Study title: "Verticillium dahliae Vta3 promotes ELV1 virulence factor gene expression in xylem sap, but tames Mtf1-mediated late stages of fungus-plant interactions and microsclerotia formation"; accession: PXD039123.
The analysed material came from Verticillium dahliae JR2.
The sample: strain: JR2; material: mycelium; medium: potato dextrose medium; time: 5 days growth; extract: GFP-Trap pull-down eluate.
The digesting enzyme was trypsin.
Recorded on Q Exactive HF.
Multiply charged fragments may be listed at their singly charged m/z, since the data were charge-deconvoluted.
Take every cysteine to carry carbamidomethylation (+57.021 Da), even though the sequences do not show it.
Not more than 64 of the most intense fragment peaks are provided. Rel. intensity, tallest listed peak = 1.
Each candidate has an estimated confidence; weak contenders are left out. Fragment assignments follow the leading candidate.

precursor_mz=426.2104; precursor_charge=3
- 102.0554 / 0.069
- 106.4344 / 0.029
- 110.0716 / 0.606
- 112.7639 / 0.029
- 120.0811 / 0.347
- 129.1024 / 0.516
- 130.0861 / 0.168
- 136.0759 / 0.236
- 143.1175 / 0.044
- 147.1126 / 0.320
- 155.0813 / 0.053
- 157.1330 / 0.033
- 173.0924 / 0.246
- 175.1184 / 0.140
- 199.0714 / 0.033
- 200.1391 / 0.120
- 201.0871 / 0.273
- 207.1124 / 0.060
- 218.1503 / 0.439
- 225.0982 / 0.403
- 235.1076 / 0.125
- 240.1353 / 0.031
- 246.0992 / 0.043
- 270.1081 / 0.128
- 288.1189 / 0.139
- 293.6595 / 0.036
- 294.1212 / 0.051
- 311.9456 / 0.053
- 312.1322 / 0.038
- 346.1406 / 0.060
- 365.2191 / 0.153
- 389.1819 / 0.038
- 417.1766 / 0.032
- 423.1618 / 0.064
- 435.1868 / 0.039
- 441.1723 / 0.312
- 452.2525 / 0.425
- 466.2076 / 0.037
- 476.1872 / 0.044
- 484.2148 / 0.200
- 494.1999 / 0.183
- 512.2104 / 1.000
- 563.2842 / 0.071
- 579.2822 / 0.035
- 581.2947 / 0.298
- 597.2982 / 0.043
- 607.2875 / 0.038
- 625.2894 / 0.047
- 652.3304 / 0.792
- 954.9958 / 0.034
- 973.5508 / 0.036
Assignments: 147.1126 is y1; 218.1503 is y2; 365.2191 is y3; 452.2525 is y4; 581.2947 is y5; 652.3304 is y6; 225.0982 is b2; 312.1322 is b3; 441.1723 is b4; 512.2104 is b5; 625.2894 is b6; 129.1024 is y1-18; 130.0861 is y1-17; 200.1391 is y2-18; 563.2842 is y5-18; 294.1212 is b3-18; 423.1618 is b4-18; 494.1999 is b5-18; 607.2875 is b6-18; 484.2148 is a5; 597.2982 is a6; 173.0924 is int(EA-28); 201.0871 is int(EA); 207.1124 is int(SF-28); 235.1076 is int(SF); 270.1081 is int(SEA-18); 288.1189 is int(SEA); 435.1868 is int(AESF); 102.0554 is imm E; 110.0716 is imm H; 120.0811 is imm F
Matches:
1) HSSEAIAESFAK [99%]
Modified residues: none; Monoisotopic mass: 1275.6095 Da; Error: -0.1 ppm; Explained intensity: 88%; Bond coverage: 10 of 11; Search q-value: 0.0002; Neutral mass: 1275.609 Da